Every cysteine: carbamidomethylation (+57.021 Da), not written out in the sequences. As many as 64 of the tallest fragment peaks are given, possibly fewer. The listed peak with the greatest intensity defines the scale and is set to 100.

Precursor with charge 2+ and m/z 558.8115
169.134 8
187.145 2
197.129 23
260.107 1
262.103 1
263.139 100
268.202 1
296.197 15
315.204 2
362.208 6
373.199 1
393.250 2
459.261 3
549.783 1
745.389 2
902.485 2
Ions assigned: y8 at 902.49, b2-H2O at 197.13, a2 at 187.15
Candidate peptides:
* TIEEAIAEIK, possible, 60%
* other, possible, 40%
Observed mass: 1115.608 Da

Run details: This one is from Moorella thermoacetica ATCC 39073. Sample conditions: strain: ATCC 39073. Cleavage enzyme: trypsin. For these measurements the instrument was Orbitrap Fusion Lumos and fragmentation was done by HCD.